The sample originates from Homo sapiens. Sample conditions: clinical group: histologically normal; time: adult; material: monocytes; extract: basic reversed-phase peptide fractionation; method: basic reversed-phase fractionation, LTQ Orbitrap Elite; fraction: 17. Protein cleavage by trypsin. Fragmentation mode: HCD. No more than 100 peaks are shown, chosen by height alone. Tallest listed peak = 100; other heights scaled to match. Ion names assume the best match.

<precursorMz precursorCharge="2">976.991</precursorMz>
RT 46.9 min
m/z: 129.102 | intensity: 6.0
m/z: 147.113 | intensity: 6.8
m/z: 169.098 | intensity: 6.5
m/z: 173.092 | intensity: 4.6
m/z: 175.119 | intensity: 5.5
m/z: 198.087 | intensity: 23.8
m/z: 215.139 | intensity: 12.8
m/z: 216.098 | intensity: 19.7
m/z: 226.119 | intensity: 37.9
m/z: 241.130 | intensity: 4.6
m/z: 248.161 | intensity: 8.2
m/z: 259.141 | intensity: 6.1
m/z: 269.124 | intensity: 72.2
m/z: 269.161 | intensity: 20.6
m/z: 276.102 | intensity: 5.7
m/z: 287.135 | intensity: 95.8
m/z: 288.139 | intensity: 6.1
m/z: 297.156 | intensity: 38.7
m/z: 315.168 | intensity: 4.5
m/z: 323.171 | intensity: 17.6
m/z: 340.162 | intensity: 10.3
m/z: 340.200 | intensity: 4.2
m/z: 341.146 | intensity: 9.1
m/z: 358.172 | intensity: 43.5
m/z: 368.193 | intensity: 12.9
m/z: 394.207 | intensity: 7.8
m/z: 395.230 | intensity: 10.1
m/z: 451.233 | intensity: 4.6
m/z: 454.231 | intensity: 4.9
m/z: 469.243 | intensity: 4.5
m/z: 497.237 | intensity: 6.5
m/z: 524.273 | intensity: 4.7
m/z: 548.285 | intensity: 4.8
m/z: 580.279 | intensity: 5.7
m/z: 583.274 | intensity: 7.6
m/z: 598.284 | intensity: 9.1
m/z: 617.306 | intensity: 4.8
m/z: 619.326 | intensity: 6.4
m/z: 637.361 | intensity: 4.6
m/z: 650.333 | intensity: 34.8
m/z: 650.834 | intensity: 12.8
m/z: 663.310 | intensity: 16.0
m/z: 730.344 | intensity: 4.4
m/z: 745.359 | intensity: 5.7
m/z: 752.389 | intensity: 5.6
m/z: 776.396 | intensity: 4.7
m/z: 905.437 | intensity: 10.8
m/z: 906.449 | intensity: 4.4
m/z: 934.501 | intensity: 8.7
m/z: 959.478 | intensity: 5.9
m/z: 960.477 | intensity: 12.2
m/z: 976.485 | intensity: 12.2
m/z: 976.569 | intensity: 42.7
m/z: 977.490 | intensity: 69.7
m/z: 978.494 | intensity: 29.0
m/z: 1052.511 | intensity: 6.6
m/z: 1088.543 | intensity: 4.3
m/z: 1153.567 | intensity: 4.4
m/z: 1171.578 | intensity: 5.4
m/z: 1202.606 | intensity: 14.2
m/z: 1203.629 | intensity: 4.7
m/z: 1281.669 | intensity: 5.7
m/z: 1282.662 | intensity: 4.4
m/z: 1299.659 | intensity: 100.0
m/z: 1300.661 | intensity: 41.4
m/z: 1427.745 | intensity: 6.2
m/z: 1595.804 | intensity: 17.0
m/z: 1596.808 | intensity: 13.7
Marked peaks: 147.113 y1 +K, 248.161 y2 +T, 395.230 y3 +F, 524.273 y4 +E, 637.361 y5 +L, 752.389 y6 +D, 1202.606 y10, 1299.659 y11 +P, 650.333 y11 2+, 1595.804 y15, 216.098 b2 +[+43.0058]-AT, 287.135 b3 +A, 358.172 b4 +A, 129.102 y1-H2O, 959.478 y8-H2O, 960.477 y8-NH3, 198.087 b2-H2O, 269.124 b3-H2O, 340.162 b4-H2O, 259.141 a3, 169.098 int(AP), 173.092 int(TA), 226.119 int(PQ), 297.156 int(APAG), 323.171 int(PPQ), 341.146 int(PQD), 394.207 int(APPQ), 451.233 int(PQPQ), 454.231 int(PQDL), 548.285 int(PPQPQ), 583.274 int(PQDLE), 663.310 int(PPQPQD), 730.344 int(PQDLEF), 288.139 b3 M+1, 650.834 y11 2+ M+1, 1300.661 y11 M+1, 1596.808 y15 M+1
Proposed peptide: [+43.0058]-ATAAPAGAPPQPQDLEFTK
Confidence: very strong
Also possible: -
Monoisotopic mass: 1951.9640 Da
Precursor neutral mass: 1951.967 Da
Order not shown by the fragments: A1-T2, P5-A8, P10-Q13